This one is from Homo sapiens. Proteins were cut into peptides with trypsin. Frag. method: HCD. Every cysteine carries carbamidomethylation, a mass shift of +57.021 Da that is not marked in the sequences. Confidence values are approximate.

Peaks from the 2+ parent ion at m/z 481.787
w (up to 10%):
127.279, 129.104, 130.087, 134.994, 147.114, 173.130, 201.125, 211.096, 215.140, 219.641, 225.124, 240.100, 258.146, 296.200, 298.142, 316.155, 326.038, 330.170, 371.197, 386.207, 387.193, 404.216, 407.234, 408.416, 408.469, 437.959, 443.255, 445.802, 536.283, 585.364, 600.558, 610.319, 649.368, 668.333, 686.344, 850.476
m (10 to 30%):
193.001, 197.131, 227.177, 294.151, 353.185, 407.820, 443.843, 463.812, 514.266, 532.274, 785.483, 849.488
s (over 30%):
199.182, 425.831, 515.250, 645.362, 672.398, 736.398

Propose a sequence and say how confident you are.
* ILSLELM[+15.9949]K	0.99

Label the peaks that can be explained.
129.104 → y1-H2O
130.087 → y1-NH3
147.114 → y1
199.182 → a2
227.177 → b2
294.151 → y2
296.200 → b3-H2O
330.170 → internal-SLE
407.234 → y3
443.255 → internal-LSLE
536.283 → y4
585.364 → y5-CH4SO
649.368 → y5
672.398 → y6-CH4SO
736.398 → y6
785.483 → y7-CH4SO
849.488 → y7

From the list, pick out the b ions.
b2.